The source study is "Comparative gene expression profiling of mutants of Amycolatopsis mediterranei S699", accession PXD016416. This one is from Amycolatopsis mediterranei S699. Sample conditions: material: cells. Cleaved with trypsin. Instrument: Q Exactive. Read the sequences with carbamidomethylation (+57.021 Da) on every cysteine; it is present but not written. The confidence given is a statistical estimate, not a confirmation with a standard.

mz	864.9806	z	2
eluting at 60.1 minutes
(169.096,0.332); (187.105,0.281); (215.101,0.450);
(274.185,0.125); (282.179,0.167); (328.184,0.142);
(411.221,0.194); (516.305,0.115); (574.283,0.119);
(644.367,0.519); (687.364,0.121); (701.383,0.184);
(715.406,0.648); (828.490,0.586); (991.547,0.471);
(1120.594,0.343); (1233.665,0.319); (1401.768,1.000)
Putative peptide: DVIPALEYLAGAIEVR (firm, 99%)
Modifications: none
Precursor error: +0.5 ppm
Stretches of unproven order: D1-V2, P4-A5, G11-A12, I13-E14, V15-R16
Annotated peaks:
| m/z | ion |
|---|---|
| 169.096 | int PA |
| 187.105 | a2 |
| 215.101 | b2 |
| 274.185 | y2 |
| 282.179 | int IPA |
| 328.184 | b3 |
| 411.221 | int PALE |
| 516.305 | y4 |
| 574.283 | int PALEY |
| 644.367 | y6 |
| 687.364 | int PALEYL |
| 701.383 | y13++ |
| 715.406 | y7 |
| 828.490 | y8 |
| 991.547 | y9 |
| 1120.594 | y10 |
| 1233.665 | y11 |
| 1401.768 | y13 |